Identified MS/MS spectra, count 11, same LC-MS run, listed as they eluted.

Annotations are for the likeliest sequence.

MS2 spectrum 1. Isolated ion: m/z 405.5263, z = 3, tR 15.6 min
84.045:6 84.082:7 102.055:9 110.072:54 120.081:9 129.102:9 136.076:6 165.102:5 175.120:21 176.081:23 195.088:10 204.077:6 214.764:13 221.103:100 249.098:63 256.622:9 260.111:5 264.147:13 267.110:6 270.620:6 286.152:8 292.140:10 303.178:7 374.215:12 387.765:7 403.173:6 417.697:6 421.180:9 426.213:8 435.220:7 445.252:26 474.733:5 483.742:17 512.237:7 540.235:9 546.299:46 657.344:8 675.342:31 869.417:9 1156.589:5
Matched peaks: 175.12 y1+; 303.18 y2+; 374.22 y3+; 445.25 y4+; 546.30 y5+; 675.34 y6+; 869.42 y8+; 435.22 y8++; 483.74 y9++; 249.10 b2+; 403.17 b4+; 540.24 b5+; 270.62 b5++; 421.18 b8++; 286.15 y2-NH3+; 426.21 y8-H2O++; 474.73 y9-H2O++; 84.05 a1+; 221.10 a2+; 512.24 a5+; 195.09 internal GH; 267.11 internal HE; 292.14 internal HPG; 102.06 E immonium; 110.07 H immonium
Potential peptides:
1) [Gln->pyro-Glu]-QHPGHETAAQR, probability 0.99
Mods: cyclisation to pyroglutamate on the N-terminus | Molecular formula: C50H75N19O17 | Precursor mass error: -1.4 ppm | Observed mass: 1213.557 Da

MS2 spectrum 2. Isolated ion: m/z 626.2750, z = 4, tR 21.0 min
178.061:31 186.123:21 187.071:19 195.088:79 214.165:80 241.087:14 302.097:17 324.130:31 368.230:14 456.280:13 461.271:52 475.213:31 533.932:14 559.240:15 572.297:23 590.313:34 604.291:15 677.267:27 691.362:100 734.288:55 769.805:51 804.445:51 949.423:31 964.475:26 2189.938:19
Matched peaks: 461.27 y4+; 590.31 y5+; 691.36 y6+; 804.45 y7+; 964.48 y8+; 195.09 b2+; 324.13 b3+; 677.27 b13++; 734.29 b14++; 769.81 b15++; 572.30 y5-H2O+; 186.12 internal GK; 187.07 internal EG
Potential peptides:
1) GHETSGNTDHSTENAC[Carbamidomethyl]LTEGKEK, probability 0.90
Mods: carbamidomethylation on C16 | Molecular formula: C98H156N32O43S | Precursor mass error: -0.6 ppm | Protein's organism: Mus musculus | Observed mass: 2501.071 Da

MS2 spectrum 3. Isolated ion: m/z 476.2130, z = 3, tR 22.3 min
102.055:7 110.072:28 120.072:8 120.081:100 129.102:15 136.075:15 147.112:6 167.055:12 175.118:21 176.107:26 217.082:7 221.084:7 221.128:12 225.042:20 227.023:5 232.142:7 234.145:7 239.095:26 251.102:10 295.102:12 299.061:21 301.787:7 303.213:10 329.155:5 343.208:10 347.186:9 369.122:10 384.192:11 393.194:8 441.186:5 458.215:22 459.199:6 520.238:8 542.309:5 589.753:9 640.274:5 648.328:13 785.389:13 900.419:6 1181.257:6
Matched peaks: 147.11 y1+; 303.21 y2+; 648.33 y5+; 785.39 y6+; 393.19 y6++; 900.42 y7+; 589.75 y9++; 640.27 y10++; 129.10 y1-H2O+; 384.19 y6-H2O++; 221.13 a2+; 217.08 internal TD; 102.06 E immonium; 110.07 H immonium; 120.08 F immonium; 136.08 Y immonium
Potential peptides:
1) FTDYDHTEDRK, probability 0.99
Mods: none | Molecular formula: C61H87N17O23 | Precursor mass error: +0.8 ppm | Protein's organism: Mus musculus | Observed mass: 1425.617 Da

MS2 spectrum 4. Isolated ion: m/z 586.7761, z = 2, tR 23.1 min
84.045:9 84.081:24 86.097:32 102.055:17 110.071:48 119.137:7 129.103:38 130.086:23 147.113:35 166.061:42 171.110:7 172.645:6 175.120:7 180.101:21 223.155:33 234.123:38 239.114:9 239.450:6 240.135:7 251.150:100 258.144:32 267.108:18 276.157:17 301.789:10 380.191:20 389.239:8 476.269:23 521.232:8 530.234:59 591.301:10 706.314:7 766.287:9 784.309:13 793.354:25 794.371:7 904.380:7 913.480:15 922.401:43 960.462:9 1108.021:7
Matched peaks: 147.11 y1+; 276.16 y2+; 389.24 y3+; 476.27 y4+; 591.30 y5+; 706.31 y6+; 793.35 y7+; 922.40 y8+; 530.23 y9++; 251.15 b2+; 380.19 b3+; 784.31 b7+; 129.10 y1-H2O+; 130.09 y1-NH3+; 258.14 y2-H2O+; 904.38 y8-H2O+; 521.23 y9-H2O++; 766.29 b7-H2O+; 223.16 a2+; 239.11 internal HE-CO; 267.11 internal HE; 84.05 E-H2O immonium; 84.08 K-NH3 immonium; 86.10 L/I immonium; 102.06 E immonium; 110.07 H immonium
Potential peptides:
1) LHESDDSLEK, probability 0.99
Mods: none | Molecular formula: C48H77N13O21 | Precursor mass error: +1.7 ppm | Protein's organism: Mus musculus | Observed mass: 1171.538 Da

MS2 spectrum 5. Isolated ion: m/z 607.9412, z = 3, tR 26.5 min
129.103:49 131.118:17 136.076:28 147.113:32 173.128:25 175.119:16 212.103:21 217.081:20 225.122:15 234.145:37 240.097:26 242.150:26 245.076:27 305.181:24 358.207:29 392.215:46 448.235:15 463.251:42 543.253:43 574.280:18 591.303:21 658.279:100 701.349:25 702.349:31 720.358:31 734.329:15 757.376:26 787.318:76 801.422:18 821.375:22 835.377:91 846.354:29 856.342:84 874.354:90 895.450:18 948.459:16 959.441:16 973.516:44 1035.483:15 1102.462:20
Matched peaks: 147.11 y1+; 234.15 y2+; 305.18 y3+; 392.22 y4+; 463.25 y5+; 591.30 y6+; 720.36 y7+; 835.38 y8+; 948.46 y9+; 1035.48 y10+; 543.25 b5+; 658.28 b6+; 787.32 b7+; 874.35 b8+; 1102.46 b10+; 129.10 y1-H2O+; 574.28 y6-NH3+; 702.35 y7-H2O+; 856.34 b8-H2O+; 846.35 a8+; 217.08 internal ES; 245.08 internal DE
Potential peptides:
1) AREADDESLDEQASASK, probability 0.99
Mods: none | Molecular formula: C71H116N22O34 | Precursor mass error: -0.4 ppm | Protein's organism: Mus musculus | Observed mass: 1820.802 Da

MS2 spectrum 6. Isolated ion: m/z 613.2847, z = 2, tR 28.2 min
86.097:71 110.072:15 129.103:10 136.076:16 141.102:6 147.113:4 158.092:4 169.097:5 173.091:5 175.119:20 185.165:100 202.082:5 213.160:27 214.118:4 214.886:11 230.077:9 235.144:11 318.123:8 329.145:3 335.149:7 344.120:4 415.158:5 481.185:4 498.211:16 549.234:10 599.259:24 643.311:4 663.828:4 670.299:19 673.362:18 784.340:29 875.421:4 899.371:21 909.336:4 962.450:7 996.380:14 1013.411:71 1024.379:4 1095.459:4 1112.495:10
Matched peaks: 175.12 y1+; 335.15 y2+; 498.21 y3+; 599.26 y4+; 670.30 y5+; 784.34 y6+; 899.37 y7+; 1013.41 y8+; 213.16 b2+; 158.09 y1-NH3+; 318.12 y2-NH3+; 481.19 y3-NH3+; 996.38 y8-NH3+; 1095.46 y9-NH3+; 185.17 a2+; 173.09 internal AT; 202.08 internal ND-CO; 214.12 internal VN; 230.08 internal ND; 329.15 internal VND; 344.12 internal NDN; 415.16 internal NDNA; 86.10 L/I immonium; 136.08 Y immonium
Potential peptides:
1) IVNDNATYC[Carbamidomethyl]R, probability 0.99
Mods: carbamidomethylation on C9 | Molecular formula: C50H80N16O18S | Precursor mass error: -0.7 ppm | Protein's organism: Mus musculus | Observed mass: 1224.555 Da

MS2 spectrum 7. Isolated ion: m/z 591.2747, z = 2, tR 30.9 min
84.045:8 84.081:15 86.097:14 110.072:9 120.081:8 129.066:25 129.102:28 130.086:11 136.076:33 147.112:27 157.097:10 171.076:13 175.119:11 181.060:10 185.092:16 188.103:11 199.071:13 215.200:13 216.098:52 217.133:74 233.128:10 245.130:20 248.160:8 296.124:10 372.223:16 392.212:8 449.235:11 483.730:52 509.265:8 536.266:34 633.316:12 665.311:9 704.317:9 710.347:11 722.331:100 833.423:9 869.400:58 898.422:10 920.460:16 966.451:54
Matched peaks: 147.11 y1+; 248.16 y2+; 392.21 y4+; 449.24 y5+; 536.27 y6+; 665.31 y7+; 722.33 y8+; 869.40 y9+; 966.45 y10+; 483.73 y10++; 216.10 b2+; 129.10 y1-H2O+; 130.09 y1-NH3+; 704.32 y8-H2O+; 199.07 b2-NH3+; 296.12 b3-NH3+; 188.10 a2+; 217.13 internal PF-CO; 245.13 internal PF; 84.05 E-H2O immonium; 84.08 K-NH3 immonium; 120.08 F immonium
Potential peptides:
1) TNPFGESGGSTK, probability 0.99
Mods: none | Molecular formula: C49H76N14O20 | Precursor mass error: -1.0 ppm | Protein's organism: Mus musculus | Observed mass: 1180.535 Da

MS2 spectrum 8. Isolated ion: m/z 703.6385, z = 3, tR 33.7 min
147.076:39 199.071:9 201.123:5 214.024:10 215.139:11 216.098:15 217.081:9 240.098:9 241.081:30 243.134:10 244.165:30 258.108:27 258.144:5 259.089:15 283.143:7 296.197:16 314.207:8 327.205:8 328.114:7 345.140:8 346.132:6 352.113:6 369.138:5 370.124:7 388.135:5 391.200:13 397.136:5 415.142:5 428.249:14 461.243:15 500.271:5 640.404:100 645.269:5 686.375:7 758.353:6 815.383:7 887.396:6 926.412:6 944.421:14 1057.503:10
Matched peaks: 147.08 y1+; 243.13 b2+; 500.27 b4+; 758.35 b6+; 887.40 b7+; 944.42 b8+; 1057.50 b9+; 258.11 y2-H2O+; 259.09 y2-NH3+; 388.14 y3-NH3+; 926.41 b8-H2O+; 215.14 a2+; 258.14 internal GIS; 345.14 internal SQE
Potential peptides:
1) LEKEEEEGISQESSEEEQ, probability 0.90
Mods: none | Molecular formula: C84H133N21O42 | Precursor mass error: +0.9 ppm | Observed mass: 2107.894 Da

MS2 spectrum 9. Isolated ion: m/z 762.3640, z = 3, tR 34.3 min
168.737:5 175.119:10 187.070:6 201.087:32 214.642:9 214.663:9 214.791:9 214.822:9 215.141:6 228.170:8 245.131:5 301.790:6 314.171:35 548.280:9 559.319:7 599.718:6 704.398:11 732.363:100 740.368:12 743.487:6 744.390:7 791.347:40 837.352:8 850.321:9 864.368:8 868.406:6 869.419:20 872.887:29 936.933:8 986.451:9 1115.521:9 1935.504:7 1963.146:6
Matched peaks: 175.12 y1+; 548.28 y5+; 732.36 y7+; 869.42 y8+; 791.35 y14++; 872.89 y15++; 936.93 y16++; 201.09 b2+; 314.17 b3+; 704.40 b6+; 864.37 y15-NH3++; 228.17 internal VK
Potential peptides:
1) AEIVKYPEEDNQHPSSAQSR, probability 0.90
Mods: none | Molecular formula: C96H149N29O36 | Precursor mass error: -0.8 ppm | Protein's organism: Mus musculus | Observed mass: 2284.070 Da

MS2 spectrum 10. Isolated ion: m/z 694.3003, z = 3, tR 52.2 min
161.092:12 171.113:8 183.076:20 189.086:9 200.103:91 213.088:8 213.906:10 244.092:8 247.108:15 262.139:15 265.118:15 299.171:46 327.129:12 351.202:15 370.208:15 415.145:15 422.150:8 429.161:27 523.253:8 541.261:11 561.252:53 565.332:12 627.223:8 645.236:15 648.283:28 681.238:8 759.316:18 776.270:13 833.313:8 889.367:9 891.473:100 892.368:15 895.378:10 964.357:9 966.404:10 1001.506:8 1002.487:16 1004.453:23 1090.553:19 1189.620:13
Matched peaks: 262.14 y2+; 561.25 y5+; 648.28 y6+; 1004.45 y9+; 189.09 b2+; 833.31 b8+; 964.36 b9+; 759.32 y7-NH3+; 889.37 y16-H2O++; 161.09 a2+; 415.15 internal PSDD; 429.16 internal PDTD; 645.24 internal PDTDSE
Potential peptides:
1) TSPDTDSEMLIDQSPSDDK, probability 0.90
Mods: none | Molecular formula: C83H133N21O39S | Precursor mass error: +0.0 ppm | Protein's organism: Mus musculus | Observed mass: 2079.879 Da
Probably mixed in: AQVAQPGGDTIFGK, charge 2, m/z 694.86; its peaks: 200.10 b2+; 299.17 b3+; 351.20 y3+; 370.21 b4+; 565.33 y5+; 1090.55 y11+; 1189.62 y12+

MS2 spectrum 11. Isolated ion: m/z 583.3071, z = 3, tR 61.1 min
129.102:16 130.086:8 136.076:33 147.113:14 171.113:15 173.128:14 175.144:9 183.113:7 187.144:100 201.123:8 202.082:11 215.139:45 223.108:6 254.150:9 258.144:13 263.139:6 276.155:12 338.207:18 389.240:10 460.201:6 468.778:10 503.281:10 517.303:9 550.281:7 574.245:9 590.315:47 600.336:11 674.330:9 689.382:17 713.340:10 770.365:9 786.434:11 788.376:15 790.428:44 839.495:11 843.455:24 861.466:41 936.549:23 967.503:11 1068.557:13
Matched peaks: 147.11 y1+; 276.16 y2+; 389.24 y3+; 503.28 y4+; 590.32 y5+; 689.38 y6+; 790.43 y7+; 861.47 y8+; 215.14 b2+; 674.33 b7+; 788.38 b8+; 129.10 y1-H2O+; 130.09 y1-NH3+; 258.14 y2-H2O+; 843.46 y8-H2O+; 770.37 b8-H2O+; 187.14 a2+; 171.11 internal LG; 173.13 internal TV-CO; 183.11 internal TV-H2O; 201.12 internal TV; 202.08 internal SN
Potential peptides:
1) TLLGSSDNVATVSNIEK, probability 0.99
Mods: none | Molecular formula: C73H126N20O29 | Precursor mass error: -0.3 ppm | Protein's organism: Mus musculus | Observed mass: 1746.899 Da

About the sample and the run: Organisms in this study: Bos taurus and Mus musculus. Digested with trypsin. The mass spectrometer used was Q Exactive HF, with HCD as the fragmentation method.